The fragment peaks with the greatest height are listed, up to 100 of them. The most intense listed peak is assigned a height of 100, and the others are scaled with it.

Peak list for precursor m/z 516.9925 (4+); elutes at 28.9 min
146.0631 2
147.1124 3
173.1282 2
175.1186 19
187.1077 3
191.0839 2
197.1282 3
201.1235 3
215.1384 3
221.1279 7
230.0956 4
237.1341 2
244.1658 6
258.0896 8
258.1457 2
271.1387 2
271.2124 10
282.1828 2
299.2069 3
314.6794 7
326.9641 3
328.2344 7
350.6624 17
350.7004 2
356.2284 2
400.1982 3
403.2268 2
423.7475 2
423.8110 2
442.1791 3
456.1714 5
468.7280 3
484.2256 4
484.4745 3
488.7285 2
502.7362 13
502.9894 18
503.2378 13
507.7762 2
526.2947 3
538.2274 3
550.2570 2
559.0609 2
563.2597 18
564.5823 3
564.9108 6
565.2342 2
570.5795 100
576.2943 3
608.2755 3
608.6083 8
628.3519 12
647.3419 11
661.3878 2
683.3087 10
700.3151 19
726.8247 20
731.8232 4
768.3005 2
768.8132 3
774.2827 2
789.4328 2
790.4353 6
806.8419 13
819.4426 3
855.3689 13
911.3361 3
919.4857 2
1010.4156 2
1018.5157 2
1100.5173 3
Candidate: K(+114.04)LPC(+57.02)SHEYHVHC(+57.02)IDR
Match confidence: firm
Elemental formula: C87H133N29O26S2; Precursor mass error: -0.4 ppm; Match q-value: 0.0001; From protein: E3 ubiquitin-protein ligase RLIM (Rlim, Q9WTV7); Protein positions: 561-575; Taxon: Mus musculus; Neutral mass: 2063.941 Da; Order not fixed by the main ion series: S5-E7, I13-D14
Ions assigned:
* 570.5795 = y13+++
* 726.8247 = y11++
* 700.3151 = y5
* 175.1186 = y1
* 563.2597 = y4
* 350.6624 = y5++
* 806.8419 = y12++
* 855.3689 = y13++
* 258.0896 = internal PC(+57.02)
* 328.2344 = a2
* 230.0956 = internal PC(+57.02)-CO
* 538.2274 = y12+++
* 400.1982 = y6++
* 468.7280 = y7++
* 608.2755 = y14+++
* 356.2284 = b2
* 774.2827 = internal PC(+57.02)SHEY
* 403.2268 = y3
* 550.2570 = y8++
* 237.1341 = internal HV

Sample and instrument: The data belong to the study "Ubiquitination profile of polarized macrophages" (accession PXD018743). The sample is from Mus musculus. The sample: material: macrophages; treatment: interleukin-4; extract: K-ε-GG ubiquitin remnant peptide enrichment. The enzyme used for digestion was trypsin. Tandem mass spectra were obtained on Q Exactive by means of HCD fragmentation.